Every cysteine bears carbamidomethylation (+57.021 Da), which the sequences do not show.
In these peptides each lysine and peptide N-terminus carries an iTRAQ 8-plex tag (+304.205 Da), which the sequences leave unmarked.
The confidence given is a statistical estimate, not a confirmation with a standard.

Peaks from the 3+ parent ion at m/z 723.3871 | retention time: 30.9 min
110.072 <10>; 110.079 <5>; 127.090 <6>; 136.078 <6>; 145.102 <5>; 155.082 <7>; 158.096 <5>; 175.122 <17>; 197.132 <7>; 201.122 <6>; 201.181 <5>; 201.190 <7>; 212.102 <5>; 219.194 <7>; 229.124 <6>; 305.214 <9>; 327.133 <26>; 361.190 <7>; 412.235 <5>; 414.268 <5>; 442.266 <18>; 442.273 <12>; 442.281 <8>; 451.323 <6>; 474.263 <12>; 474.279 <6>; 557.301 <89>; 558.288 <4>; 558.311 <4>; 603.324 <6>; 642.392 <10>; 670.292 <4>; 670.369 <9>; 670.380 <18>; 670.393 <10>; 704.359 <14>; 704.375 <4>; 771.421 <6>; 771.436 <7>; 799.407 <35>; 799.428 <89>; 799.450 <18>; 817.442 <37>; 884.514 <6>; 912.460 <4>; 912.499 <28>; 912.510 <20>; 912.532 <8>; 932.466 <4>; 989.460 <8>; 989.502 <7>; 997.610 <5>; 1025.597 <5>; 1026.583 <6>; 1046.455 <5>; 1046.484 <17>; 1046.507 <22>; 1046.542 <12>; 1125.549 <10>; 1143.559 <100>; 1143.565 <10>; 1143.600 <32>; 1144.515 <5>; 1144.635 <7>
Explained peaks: y1 +R at 175.122, y3 +GE at 361.190, y4 +I at 474.263, y6 +TE at 704.359, y7 +L at 817.442, y8 +D at 932.466, y9 +G at 989.502, y10 +G at 1046.507, y11 +P at 1143.565, b1 +H at 442.273, b2 +D at 557.301, b3 +L at 670.380, b4 +E at 799.428, b5 +L at 912.510, b6 +L at 1025.597, y1-NH3 at 158.096, y4-NH3(2+) at 229.124, y11-H2O at 1125.549, a3 at 642.392, a4 at 771.436, a5 at 884.514, int. PG at 155.082, int. PGG at 212.102, int. PGGD at 327.133, imm. H at 110.072, intact tag at 305.214
Sequence: HDLELLPGGDLTEIGER
Est. probability: 99%
Calculated mass: 2167.1428 Da
Matched intensity: 51%
Bond coverage: 14 of 16
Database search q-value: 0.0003
Protein's organism: Arachis hypogaea
Neutral mass: 2167.139 Da
Stretches of unproven order: T12-E13, G15-E16

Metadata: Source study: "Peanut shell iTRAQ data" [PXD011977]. The sample was prepared from Arachis hypogaea. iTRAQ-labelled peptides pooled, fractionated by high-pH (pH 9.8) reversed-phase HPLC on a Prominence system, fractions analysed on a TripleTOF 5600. Sample conditions: run type: fraction series; material: shell; extract: high-pH reversed-phase peptide fraction; itraq channels: mixed treatment conditions. The protease here was trypsin. Acquisition instrument: TripleTOF 5600.